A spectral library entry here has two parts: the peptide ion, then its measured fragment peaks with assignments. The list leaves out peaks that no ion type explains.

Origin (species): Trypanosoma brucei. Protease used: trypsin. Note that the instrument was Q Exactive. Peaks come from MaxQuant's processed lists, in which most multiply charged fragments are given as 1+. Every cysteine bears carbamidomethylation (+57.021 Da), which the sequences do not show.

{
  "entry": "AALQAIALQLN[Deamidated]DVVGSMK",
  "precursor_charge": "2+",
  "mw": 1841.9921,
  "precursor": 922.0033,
  "MZ": [101.071, 129.103, 143.082, 147.113, 185.128, 200.103, 242.150, 256.165, 313.186, 330.127, 367.199, 384.224, 422.207, 427.268, 438.235, 455.262, 521.271, 568.347, 620.335, 639.385, 735.369, 850.394, 963.476, 1074.522, 1091.539, 1204.611, 1275.651],
  "abundance": [351, 234, 72, 226, 109, 120, 413, 364, 381, 73, 198, 356, 570, 80, 305, 719, 197, 207, 178, 202, 457, 999, 470, 345, 121, 414, 944],
  "label": ["Q immonium", "y1-18", "b2", "y1", "internal AL", "internal QA", "internal LQ", "b3", "internal ALQ", "internal N[Deamidated]DV", "b4-17", "b4", "y4", "a5", "b5-17", "b5", "y5", "b6", "y6", "b7", "y7", "y8", "y9", "y10-17", "y10", "y11", "y12"]
}
Reliability: secure, 99%

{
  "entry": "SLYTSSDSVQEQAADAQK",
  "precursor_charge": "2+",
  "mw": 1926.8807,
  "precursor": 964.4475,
  "MZ": [101.072, 129.102, 130.086, 136.076, 173.129, 201.123, 237.124, 247.108, 258.145, 265.118, 346.211, 364.186, 461.236, 465.236, 532.273, 603.308, 714.346, 731.363, 971.437, 988.461, 1174.559, 1463.656],
  "abundance": [56, 65, 43, 999, 420, 317, 92, 45, 40, 214, 162, 252, 317, 46, 245, 344, 88, 123, 131, 292, 101, 119],
  "label": ["Q immonium", "y1-18", "y1-17", "Y immonium", "a2", "b2", "internal YT-28", "internal YT-18", "y2-17", "internal YT", "y3", "b3", "y4", "b4", "y5", "y6", "y7-17", "y7", "y9-17", "y9", "y11", "y14"]
}
Reliability: secure, 99%